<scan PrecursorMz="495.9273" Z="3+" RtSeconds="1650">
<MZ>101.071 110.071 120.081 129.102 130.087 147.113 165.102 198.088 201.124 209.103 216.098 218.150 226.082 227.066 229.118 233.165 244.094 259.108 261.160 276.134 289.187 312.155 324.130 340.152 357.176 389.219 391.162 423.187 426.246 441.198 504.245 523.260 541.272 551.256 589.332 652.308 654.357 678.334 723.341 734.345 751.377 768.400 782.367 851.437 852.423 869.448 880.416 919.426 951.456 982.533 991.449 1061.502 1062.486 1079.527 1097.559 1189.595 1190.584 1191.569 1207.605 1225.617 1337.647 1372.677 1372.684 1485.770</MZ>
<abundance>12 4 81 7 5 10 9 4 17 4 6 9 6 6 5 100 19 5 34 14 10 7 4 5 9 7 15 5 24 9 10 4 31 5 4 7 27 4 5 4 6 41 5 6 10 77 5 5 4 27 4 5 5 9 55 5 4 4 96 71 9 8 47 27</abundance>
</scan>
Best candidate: LFQDITNLDHAAK
Probability correct: 99%
PTMs: none; Chemical formula: C66H104N18O21; Calculated mass: 1484.7623 Da; Error: -1.5 ppm; Cleavages seen: 12 of 12; Species: Cicer arietinum
Annotation:
- y1, 147.11
- y2, 218.15
- y3, 289.19
- y4, 426.25
- y5, 541.27
- y6, 654.36
- y7, 768.40
- y8, 869.45
- y9, 982.53
- y10, 1097.56
- y11, 1225.62
- y12, 1372.68
- b2, 261.16
- b3, 389.22
- b4, 504.25
- y1-H2O, 129.10
- y1-NH3, 130.09
- y2-NH3, 201.12
- y5-H2O, 523.26
- y7-NH3, 751.38
- y8-H2O, 851.44
- y8-NH3, 852.42
- y11-H2O, 1207.61
- y12-NH3 2+, 678.33
- a2, 233.17
- precursor, 1485.77
- int. TN-H2O, 198.09
- int. HA, 209.10
- int. TN, 216.10
- int. DI, 229.12
- int. QD, 244.09
- int. FQ, 276.13
- int. DHA, 324.13
- int. QDI, 357.18
- int. FQD, 391.16
- Q immonium, 101.07
- H immonium, 110.07
- F immonium, 120.08

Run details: Source species: Cicer arietinum. For digestion, trypsin was used. MS/MS acquired on TripleTOF 6600.